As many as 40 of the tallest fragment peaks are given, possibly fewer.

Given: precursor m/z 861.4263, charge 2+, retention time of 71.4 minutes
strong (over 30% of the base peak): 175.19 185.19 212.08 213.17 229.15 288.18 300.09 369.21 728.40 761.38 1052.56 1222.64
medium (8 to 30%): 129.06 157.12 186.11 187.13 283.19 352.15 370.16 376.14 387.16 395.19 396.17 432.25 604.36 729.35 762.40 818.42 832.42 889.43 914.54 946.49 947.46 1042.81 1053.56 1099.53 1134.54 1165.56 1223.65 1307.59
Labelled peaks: 175.19 y1 +R, 376.14 y3 +SN, 604.36 y5 +LD, 818.42 y7 +VD, 889.43 y8 +A, 1052.56 y9 +Y, 1165.56 y10 +I, 1222.64 y11 +G, 229.15 b2 +NN, 300.09 b3 +A, 387.16 b4 +S, 157.12 y1-18, 212.08 b2-17, 283.19 b3-17, 369.21 b4-18, 1053.56 y9 iso1, 1223.65 y11 iso1
Sequences that fit:
#1 NNASIGIYAVDLDSNR [99%]
Mods: none | Molecular formula: C72H116N22O27 | Monoisotopic mass: 1720.8380 Da | Matched intensity: 46% | Backbone bonds with an ion: 11 of 15 | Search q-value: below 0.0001 | Protein: Beta-lactamase (MSMEG_2658, A0QVQ7) | Position in protein: 43-58 | Neutral mass: 1720.838 Da | Order taken from the database: V10-D11, L12-D13, S14-N15

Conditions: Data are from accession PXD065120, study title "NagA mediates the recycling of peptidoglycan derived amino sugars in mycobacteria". Organism(s): Mycolicibacterium smegmatis. Experimental condition: material: whole cells; medium: Middlebrook 7H9; time: mid-exponential phase (OD600 0.8); genotype: wild type. Proteins were digested with trypsin. Note that the instrument was Orbitrap Fusion. Low-resolution MS/MS; allow 0.5 m/z on fragment masses.